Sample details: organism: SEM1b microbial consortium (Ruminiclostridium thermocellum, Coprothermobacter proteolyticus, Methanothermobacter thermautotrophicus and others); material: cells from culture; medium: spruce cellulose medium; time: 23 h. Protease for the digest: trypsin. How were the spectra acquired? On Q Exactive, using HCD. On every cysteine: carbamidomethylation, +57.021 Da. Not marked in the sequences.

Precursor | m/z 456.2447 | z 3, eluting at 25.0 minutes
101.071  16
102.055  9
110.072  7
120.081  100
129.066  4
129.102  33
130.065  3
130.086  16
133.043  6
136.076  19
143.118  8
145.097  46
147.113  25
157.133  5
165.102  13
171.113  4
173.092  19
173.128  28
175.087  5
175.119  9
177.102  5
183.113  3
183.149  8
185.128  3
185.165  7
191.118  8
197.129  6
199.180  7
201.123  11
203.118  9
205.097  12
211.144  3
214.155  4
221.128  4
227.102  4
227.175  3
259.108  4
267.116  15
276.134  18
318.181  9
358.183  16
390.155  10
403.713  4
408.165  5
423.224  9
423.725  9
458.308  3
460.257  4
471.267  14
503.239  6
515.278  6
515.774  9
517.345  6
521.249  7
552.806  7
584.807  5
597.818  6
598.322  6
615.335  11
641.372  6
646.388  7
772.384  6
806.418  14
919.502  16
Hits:
- TAFQICETLRK | very high
PTMs: only the fixed ones | Elemental formula: C59H99N17O18S | Theoretical neutral mass: 1365.7075 Da | Bond coverage: 6 of 10 | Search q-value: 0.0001 | Stretches of unproven order: T1-A2, F3-Q4, T8-R10
Interpreted peaks:
147.113: y1
517.345: y4
646.388: y5
806.418: y6
403.713: y6(2+)
919.502: y7
460.257: y7(2+)
597.818: y9(2+)
173.092: b2
129.102: y1-H2O
130.086: y1-NH3
515.278: y8-H2O(2+)
515.774: y8-NH3(2+)
145.097: a2
101.071: Q immonium
102.055: E immonium
120.081: F immonium
133.043: C(cam) immonium
598.322: y9(2+)+i